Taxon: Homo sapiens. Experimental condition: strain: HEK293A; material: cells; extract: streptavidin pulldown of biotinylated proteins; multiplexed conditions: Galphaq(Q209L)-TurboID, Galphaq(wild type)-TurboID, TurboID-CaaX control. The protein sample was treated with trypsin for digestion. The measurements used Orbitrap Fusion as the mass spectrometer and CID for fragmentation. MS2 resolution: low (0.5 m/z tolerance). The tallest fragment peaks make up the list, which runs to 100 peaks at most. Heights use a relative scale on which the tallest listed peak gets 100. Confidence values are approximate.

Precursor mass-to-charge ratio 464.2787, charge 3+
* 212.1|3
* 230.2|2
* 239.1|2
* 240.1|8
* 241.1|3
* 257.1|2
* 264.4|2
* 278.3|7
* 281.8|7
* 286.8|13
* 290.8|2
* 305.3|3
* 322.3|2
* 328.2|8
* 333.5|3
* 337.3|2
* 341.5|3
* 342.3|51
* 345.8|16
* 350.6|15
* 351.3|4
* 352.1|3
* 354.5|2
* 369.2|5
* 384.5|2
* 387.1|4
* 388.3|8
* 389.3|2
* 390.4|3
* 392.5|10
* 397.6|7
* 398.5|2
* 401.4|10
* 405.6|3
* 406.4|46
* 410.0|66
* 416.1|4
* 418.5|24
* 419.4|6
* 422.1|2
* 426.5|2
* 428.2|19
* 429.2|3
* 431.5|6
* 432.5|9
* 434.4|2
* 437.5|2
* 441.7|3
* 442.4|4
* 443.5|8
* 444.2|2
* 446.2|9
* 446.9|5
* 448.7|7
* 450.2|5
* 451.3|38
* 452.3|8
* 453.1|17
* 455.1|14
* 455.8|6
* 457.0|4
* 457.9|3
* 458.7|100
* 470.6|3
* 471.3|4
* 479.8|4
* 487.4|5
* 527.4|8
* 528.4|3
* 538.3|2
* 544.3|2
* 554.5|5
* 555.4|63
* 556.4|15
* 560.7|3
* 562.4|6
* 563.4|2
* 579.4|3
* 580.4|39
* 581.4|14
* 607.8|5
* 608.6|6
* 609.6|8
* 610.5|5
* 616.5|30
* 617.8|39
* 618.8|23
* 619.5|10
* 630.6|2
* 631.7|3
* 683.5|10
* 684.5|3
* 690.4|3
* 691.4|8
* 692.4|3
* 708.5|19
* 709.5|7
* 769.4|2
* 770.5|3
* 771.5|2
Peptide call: (tmtpro)-LHQAGEK(tmtpro) [uncertain] or (tmtpro)-LGHAEQK(tmtpro) [outside chance]
The fragments do not clearly separate these candidates.
Fragment annotation for the leading candidate: 458.7 [prec-18^3], 555.4 [b2], 342.3 [b3^2], 406.4 [b5^2], 580.4 [y2], 451.3 [y1], 708.5 [y4], 345.8 [y4-18^2], 556.4 [b2 isotope], 581.4 [y2 isotope], 683.5 [b3], 619.5 [y3-18], 452.3 [y1 isotope], 527.4 [a2], 709.5 [y4 isotope], 684.5 [b3 isotope], 390.4 [a1]